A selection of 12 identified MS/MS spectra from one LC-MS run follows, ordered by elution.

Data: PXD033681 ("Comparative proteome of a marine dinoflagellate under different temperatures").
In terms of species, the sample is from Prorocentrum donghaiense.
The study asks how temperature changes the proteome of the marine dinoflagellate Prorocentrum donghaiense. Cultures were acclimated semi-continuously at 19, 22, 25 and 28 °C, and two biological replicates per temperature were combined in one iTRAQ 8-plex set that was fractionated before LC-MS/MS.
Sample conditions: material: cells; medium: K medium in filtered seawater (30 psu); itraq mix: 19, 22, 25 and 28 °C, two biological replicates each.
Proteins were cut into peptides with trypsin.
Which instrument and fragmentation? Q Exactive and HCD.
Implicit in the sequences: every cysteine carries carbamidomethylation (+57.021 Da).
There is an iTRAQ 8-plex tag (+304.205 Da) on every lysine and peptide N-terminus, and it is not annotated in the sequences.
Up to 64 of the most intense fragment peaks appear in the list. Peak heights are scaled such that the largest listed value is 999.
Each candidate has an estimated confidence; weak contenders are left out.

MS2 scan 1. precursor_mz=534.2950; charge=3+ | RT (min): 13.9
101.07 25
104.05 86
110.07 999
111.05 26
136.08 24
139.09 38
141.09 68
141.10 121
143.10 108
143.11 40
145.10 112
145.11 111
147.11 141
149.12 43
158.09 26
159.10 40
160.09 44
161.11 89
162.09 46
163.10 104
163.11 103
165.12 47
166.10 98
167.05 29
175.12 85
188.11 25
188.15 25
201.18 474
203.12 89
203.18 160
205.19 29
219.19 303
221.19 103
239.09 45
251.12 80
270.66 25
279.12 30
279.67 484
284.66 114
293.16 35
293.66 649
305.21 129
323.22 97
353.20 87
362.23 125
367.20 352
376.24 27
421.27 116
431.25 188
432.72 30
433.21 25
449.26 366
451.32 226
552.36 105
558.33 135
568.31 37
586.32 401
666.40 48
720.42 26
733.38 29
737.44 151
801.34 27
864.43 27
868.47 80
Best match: GSHFMANTK - 0.99
Calculated monoisotopic mass: 1599.8653 Da
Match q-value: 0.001
Source protein: Uncharacterized protein (PCOR1329_LOCUS83561, A0ABN9YCA1)
Location: 454-462
Identified fragments: 451.32 y1; 552.36 y2; 666.40 y3; 737.44 y4; 868.47 y5; 362.23 b1; 449.26 b2; 586.32 b3; 293.66 b3++; 733.38 b4; 367.20 b4++; 864.43 b5; 432.72 b5++; 720.42 y4-NH3; 431.25 b2-H2O; 568.31 b3-H2O; 284.66 b3-H2O++; 421.27 a2; 558.33 a3; 251.12 int. FM-CO; 279.12 int. FM; 104.05 imm M; 110.07 imm H; 305.21 tag ion

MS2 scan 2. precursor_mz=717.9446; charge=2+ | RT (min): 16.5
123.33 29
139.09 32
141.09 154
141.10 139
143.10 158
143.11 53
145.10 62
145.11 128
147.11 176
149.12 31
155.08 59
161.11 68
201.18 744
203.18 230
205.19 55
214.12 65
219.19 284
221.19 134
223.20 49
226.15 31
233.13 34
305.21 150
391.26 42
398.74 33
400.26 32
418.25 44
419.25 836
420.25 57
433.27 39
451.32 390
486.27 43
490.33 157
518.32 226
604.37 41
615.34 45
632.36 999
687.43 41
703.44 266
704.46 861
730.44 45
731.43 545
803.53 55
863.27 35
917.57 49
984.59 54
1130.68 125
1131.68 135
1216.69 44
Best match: NVNVPGVK - 0.98
Calculated monoisotopic mass: 1433.8816 Da
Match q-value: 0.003
Identified fragments: 451.32 y1; 704.46 y4; 803.53 y5; 917.57 y6; 419.25 b1; 518.32 b2; 632.36 b3; 731.43 b4; 687.43 y4-NH3; 615.34 b3-NH3; 391.26 a1; 490.33 a2; 604.37 a3; 155.08 int. PG; 214.12 int. VN; 305.21 tag ion

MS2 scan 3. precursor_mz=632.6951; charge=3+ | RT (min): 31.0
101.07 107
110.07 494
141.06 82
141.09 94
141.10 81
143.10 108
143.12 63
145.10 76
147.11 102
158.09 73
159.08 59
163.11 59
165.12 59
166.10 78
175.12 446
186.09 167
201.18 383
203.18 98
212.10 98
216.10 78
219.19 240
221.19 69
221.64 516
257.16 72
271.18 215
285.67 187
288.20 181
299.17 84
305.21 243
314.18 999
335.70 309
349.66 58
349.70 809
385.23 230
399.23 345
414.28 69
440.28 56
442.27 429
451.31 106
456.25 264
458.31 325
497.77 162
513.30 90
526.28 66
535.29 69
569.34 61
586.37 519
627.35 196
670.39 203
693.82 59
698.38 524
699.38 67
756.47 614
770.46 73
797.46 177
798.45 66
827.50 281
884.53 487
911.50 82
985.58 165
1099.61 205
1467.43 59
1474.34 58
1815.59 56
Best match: HAGGAVNTGAGIQGLIR - 0.99
Calculated monoisotopic mass: 1895.0644 Da
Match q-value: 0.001
Source protein: 2-oxoglutarate dehydrogenase, mitochondrial (PCOR1329_LOCUS32850, A0ABN9SUZ5)
Location: 104-120
Identified fragments: 175.12 y1; 288.20 y2; 458.31 y4; 586.37 y5; 756.47 y7; 827.50 y8; 884.53 y9; 985.58 y10; 1099.61 y11; 442.27 b1; 221.64 b1++; 513.30 b2; 257.16 b2++; 285.67 b3++; 627.35 b4; 314.18 b4++; 698.38 b5; 349.70 b5++; 797.46 b6; 399.23 b6++; 911.50 b7; 456.25 b7++; 535.29 b9++; 158.09 y1-NH3; 271.18 y2-NH3; 569.34 y5-NH3; 497.77 b8-H2O++; 526.28 b9-H2O++; 414.28 a1; 670.39 a5; 141.06 int. TG-H2O; 159.08 int. TG; 186.09 int. QG; 216.10 int. NT; 299.17 int. GIQ; 101.07 imm Q; 110.07 imm H; 305.21 tag ion

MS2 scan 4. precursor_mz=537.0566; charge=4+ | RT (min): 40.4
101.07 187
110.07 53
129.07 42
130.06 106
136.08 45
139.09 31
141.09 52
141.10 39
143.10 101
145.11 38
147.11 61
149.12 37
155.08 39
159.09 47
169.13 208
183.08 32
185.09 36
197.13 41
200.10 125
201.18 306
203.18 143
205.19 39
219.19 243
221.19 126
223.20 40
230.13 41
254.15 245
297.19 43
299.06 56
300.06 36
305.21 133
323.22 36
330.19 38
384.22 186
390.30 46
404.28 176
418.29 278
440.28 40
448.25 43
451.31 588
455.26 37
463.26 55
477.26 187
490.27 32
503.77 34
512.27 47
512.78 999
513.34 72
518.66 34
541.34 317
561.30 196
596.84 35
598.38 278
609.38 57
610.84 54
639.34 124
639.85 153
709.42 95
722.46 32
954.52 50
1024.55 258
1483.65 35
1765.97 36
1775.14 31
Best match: VHPEWAPVGAAQFK - 0.99
Calculated monoisotopic mass: 2144.1992 Da
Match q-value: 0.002
Source protein: Peptidyl-prolyl cis-trans isomerase (PCOR1329_LOCUS42398, A0ABN9TU90)
Location: 95-108
Identified fragments: 451.31 y1; 598.38 y2; 596.84 y9++; 404.28 b1; 541.34 b2; 384.22 b4++; 477.26 b5++; 1024.55 b6; 512.78 b6++; 561.30 b7++; 610.84 b8++; 639.34 b9++; 709.42 y3-NH3; 503.77 b6-H2O++; 513.34 a2; 129.07 int. GA; 169.13 int. PV-CO; 197.13 int. PV; 200.10 int. AQ; 254.15 int. PVG; 101.07 imm Q; 110.07 imm H; 159.09 imm W; 305.21 tag ion; 639.85 b9++ M+1

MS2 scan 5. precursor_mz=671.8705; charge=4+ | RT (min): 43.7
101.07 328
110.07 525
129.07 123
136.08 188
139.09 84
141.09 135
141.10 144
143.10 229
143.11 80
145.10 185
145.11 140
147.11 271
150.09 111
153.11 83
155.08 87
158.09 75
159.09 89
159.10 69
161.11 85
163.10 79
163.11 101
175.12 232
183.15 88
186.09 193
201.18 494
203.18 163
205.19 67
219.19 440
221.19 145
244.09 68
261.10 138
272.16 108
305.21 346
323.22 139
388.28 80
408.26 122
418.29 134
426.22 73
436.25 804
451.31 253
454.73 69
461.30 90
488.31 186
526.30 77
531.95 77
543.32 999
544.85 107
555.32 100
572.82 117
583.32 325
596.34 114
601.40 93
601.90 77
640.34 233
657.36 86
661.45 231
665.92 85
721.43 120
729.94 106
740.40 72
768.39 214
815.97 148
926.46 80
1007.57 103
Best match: MFGQTGQGDQELLKPGLTR - 0.99
Calculated monoisotopic mass: 2683.4577 Da
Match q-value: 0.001
Source protein: Uncharacterized protein (PCOR1329_LOCUS64762, A0ABN9WAL4)
Location: 15-33
Identified fragments: 175.12 y1; 543.32 y5; 272.16 y5++; 488.31 y6++; 544.85 y7++; 601.40 y8++; 665.92 y9++; 729.94 y10++; 815.97 y12++; 436.25 b1; 583.32 b2; 640.34 b3; 768.39 b4; 926.46 b6; 158.09 y1-NH3; 526.30 y5-NH3; 721.43 y10-NH3++; 408.26 a1; 555.32 a2; 740.40 a4; 101.07 imm Q; 305.21 tag ion

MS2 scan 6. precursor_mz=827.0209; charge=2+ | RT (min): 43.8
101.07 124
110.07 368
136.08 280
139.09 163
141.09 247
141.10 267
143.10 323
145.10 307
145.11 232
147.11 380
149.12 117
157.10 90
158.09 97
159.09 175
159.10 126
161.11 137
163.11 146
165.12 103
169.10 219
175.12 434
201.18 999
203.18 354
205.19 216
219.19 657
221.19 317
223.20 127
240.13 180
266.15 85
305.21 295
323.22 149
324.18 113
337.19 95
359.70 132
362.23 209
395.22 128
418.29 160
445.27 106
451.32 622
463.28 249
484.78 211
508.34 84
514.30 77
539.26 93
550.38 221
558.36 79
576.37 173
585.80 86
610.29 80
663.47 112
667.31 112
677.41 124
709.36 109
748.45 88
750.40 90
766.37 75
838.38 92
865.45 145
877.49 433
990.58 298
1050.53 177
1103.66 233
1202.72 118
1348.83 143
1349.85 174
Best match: GTITAELIVK - 0.99
Calculated monoisotopic mass: 1652.0334 Da
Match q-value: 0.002
Identified fragments: 451.32 y1; 550.38 y2; 663.47 y3; 362.23 b1; 463.28 b2; 576.37 b3; 677.41 b4; 748.45 b5; 877.49 b6; 990.58 b7; 1103.66 b8; 1202.72 b9; 445.27 b2-H2O; 558.36 b3-H2O; 305.21 tag ion

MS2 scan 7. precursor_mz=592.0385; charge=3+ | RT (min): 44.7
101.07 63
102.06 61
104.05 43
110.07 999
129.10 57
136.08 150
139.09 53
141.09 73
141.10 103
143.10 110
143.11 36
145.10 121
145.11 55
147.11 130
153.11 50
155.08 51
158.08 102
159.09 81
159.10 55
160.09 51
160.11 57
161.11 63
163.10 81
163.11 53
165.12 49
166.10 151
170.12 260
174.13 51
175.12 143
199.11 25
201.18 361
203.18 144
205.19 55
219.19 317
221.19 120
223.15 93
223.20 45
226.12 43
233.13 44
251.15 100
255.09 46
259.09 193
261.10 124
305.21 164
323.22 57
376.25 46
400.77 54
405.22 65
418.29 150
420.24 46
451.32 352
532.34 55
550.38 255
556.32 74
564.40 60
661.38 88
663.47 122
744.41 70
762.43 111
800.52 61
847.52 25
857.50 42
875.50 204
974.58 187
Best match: LNETLVHIVK - 0.99
Calculated monoisotopic mass: 1773.0974 Da
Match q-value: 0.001
Source protein: Exportin-1/Importin-beta-like domain-containing protein (PCOR1329_LOCUS69830, A0ABN9WUI0)
Location: 61-70
Identified fragments: 451.32 y1; 550.38 y2; 663.47 y3; 800.52 y4; 400.77 y4++; 418.29 b1; 532.34 b2; 661.38 b3; 762.43 b4; 875.50 b5; 974.58 b6; 556.32 b7++; 744.41 b4-H2O; 857.50 b5-H2O; 847.52 a5; 102.06 imm E; 110.07 imm H; 305.21 tag ion

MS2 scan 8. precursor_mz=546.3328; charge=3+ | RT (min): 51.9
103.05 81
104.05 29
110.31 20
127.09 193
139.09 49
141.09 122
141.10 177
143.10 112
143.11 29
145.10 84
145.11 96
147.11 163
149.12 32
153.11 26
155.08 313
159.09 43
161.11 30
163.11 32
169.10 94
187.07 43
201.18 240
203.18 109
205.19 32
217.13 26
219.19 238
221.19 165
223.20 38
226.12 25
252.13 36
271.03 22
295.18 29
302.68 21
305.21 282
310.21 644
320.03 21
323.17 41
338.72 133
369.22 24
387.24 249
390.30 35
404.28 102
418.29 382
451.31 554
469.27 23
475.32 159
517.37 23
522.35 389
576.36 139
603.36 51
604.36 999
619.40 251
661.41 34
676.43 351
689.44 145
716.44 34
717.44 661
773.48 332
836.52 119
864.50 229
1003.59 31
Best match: IGELFPGPAK - 0.99
Calculated monoisotopic mass: 1635.9810 Da
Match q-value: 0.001
Source protein: Magnesium-protoporphyrin IX methyltransferase C-terminal domain-containing protein (PCOR1329_LOCUS77343, A0ABN9XNG1)
Location: 95-104
Identified fragments: 451.31 y1; 522.35 y2; 619.40 y3; 310.21 y3++; 676.43 y4; 338.72 y4++; 773.48 y5; 387.24 y5++; 418.29 b1; 475.32 b2; 604.36 b3; 717.44 b4; 864.50 b5; 390.30 a1; 576.36 a3; 836.52 a5; 127.09 int. PG-CO; 141.10 int. PA-CO; 155.08 int. PG; 169.10 int. PA; 187.07 int. GE; 226.12 int. GPA; 252.13 int. PGP; 323.17 int. PGPA; 305.21 tag ion

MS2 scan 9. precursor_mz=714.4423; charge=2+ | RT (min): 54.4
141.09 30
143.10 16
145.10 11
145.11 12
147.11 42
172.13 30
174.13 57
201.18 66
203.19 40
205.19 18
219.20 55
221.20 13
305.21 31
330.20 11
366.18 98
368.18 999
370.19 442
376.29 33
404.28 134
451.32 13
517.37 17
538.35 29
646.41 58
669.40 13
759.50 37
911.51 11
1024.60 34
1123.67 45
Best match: VLELMSK - 0.99
Calculated monoisotopic mass: 1426.8679 Da
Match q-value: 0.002
Identified fragments: 451.32 y1; 538.35 y2; 669.40 y3; 911.51 y5; 1024.60 y6; 404.28 b1; 517.37 b2; 646.41 b3; 759.50 b4; 376.29 a1; 305.21 tag ion

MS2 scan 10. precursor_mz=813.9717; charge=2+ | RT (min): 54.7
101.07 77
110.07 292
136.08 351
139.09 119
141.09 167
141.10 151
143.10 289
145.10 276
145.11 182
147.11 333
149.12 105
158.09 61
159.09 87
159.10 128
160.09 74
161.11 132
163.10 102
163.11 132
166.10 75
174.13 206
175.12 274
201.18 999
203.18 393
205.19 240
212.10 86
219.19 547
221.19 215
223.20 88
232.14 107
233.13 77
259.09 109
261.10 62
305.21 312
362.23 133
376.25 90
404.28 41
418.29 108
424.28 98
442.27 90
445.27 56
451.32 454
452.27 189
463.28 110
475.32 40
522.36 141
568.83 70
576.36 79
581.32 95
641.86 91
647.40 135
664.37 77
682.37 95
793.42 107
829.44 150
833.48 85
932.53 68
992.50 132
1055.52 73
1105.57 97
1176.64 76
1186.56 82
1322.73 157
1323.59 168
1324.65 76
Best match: FETFYLAK - 0.99
Calculated monoisotopic mass: 1625.9279 Da
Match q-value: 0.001
Source protein: Cullin family profile domain-containing protein (PCOR1329_LOCUS85443, A0ABN9YIT7)
Location: 303-310
Identified fragments: 451.32 y1; 522.36 y2; 452.27 b1; 581.32 b2; 682.37 b3; 829.44 b4; 992.50 b5; 1105.57 b6; 664.37 b3-H2O; 424.28 a1; 136.08 imm Y; 305.21 tag ion

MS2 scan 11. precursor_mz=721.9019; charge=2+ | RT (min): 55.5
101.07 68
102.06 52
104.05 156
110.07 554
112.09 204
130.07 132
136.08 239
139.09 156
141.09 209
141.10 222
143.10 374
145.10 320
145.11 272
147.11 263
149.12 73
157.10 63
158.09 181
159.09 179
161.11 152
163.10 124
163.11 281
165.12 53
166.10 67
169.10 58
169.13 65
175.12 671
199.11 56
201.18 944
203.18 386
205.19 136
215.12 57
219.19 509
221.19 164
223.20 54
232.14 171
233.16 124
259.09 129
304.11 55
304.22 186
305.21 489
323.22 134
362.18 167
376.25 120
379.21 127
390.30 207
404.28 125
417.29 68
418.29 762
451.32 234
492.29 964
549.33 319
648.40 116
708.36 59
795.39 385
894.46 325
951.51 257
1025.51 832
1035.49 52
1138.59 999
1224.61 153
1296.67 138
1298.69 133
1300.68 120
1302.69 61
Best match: IMVSTDLFGR - 0.99
Calculated monoisotopic mass: 1441.7906 Da
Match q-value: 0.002
Identified fragments: 175.12 y1; 232.14 y2; 379.21 y3; 492.29 y4; 708.36 y6; 795.39 y7; 894.46 y8; 1025.51 y9; 418.29 b1; 549.33 b2; 648.40 b3; 951.51 b6; 158.09 y1-NH3; 215.12 y2-NH3; 362.18 y3-NH3; 390.30 a1; 304.11 int. STD; 104.05 imm M; 112.09 imm R-NH3; 305.21 tag ion

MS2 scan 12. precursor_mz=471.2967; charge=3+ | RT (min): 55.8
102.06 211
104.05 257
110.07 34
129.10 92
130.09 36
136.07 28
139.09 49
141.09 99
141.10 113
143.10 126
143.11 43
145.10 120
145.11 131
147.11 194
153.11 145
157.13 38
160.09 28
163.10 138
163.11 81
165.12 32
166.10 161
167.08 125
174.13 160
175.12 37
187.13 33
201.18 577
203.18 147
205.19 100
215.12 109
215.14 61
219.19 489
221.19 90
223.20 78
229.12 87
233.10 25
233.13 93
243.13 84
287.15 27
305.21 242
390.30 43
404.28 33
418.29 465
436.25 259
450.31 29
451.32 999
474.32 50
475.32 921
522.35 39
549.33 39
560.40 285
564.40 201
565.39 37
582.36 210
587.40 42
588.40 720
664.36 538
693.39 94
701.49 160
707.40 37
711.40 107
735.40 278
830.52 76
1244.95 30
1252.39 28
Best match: LGLLEMK - 0.98
Calculated monoisotopic mass: 1410.8730 Da
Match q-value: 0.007
Source protein: N-alpha-acetyltransferase 15, NatA auxiliary subunit (PCOR1329_LOCUS39965, A0ABN9TKL8)
Location: 219-225
Identified fragments: 451.32 y1; 582.36 y2; 711.40 y3; 418.29 b1; 475.32 b2; 588.40 b3; 701.49 b4; 830.52 b5; 693.39 y3-H2O; 390.30 a1; 560.40 a3; 215.14 int. LE-CO; 243.13 int. LE; 102.06 imm E; 104.05 imm M; 305.21 tag ion